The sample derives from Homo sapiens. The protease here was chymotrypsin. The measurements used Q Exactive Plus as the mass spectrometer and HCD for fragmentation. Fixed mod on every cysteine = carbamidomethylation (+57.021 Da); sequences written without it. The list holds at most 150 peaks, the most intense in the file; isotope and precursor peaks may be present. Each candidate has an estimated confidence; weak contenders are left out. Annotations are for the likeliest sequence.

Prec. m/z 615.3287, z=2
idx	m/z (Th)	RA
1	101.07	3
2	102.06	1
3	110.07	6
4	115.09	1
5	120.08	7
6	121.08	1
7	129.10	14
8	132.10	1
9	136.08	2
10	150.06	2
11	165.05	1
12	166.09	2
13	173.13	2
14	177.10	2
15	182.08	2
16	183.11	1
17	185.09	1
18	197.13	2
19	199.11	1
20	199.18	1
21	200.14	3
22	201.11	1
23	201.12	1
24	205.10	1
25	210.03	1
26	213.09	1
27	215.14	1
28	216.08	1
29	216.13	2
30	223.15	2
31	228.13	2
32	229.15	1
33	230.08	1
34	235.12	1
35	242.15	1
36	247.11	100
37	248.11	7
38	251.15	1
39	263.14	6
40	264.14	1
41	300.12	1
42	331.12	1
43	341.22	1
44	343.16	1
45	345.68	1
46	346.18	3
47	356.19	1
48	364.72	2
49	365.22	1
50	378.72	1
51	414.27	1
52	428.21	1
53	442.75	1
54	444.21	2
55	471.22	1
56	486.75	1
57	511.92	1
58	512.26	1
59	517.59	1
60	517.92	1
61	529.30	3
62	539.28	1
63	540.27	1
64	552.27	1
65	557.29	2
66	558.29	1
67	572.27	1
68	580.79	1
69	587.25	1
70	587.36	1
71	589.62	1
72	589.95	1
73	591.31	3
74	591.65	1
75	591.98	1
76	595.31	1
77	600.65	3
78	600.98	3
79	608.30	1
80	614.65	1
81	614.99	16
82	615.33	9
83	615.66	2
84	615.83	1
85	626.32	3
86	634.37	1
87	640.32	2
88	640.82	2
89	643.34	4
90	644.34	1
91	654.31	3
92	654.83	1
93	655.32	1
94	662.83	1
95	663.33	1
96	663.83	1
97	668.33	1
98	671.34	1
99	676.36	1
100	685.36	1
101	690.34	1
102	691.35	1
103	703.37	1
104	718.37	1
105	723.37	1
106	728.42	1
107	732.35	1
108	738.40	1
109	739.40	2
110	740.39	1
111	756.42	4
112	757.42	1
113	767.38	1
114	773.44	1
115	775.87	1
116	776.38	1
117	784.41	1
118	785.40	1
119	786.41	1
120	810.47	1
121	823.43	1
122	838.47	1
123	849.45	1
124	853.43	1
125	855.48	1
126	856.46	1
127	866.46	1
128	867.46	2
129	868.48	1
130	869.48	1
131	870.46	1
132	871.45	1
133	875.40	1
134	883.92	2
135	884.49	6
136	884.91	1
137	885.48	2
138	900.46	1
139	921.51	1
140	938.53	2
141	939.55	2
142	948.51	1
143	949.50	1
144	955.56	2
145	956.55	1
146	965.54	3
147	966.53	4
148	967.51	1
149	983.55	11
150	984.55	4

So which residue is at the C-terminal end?
Methionine, M.

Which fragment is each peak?
ion	m/z
y1	150.06
y2	247.11
y3	346.18
b2	200.14
b4	414.27
b5	529.30
b6	643.34
b7	756.42
b7++	378.72
b8	884.49
b8++	442.75
b9	983.55
b2-NH3	183.11
b5-NH3	512.26
b6-NH3	626.32
b7-NH3	739.40
b8-H2O	866.46
b8-NH3	867.46
b9-H2O	965.54
b9-NH3	966.53
a9	955.56
p++	615.33
int(VP)	197.13
int(LT)	215.14
int(NI)	228.13
int(DN)	230.08
int(IQ)	242.15
int(TDN)	331.12
int(IQV)	341.22
int(DNI)	343.16
int(NIQ)	356.19
int(LTDN)	444.21
int(DNIQ)	471.22
Imm-Q	101.07
y2 M+1	248.11
p++ M+1	615.83
b6 M+1	644.34
b8 M+1	885.48
b9 M+1	984.55

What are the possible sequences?
AKLTDNIQVPM
Probability: 0.99

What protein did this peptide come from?
AP-3 complex subunit beta-2 (AP3B2, Q13367), residues 489 to 499.

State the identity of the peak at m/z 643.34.
m/z 643.34 = b6; the first 6 residues (AKLTDN), charge 1+.

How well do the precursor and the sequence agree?
Calculated m/z: 615.3316; error: -4.6 ppm.

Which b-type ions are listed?
b2, b4, b5, b6, b7, b8 and b9.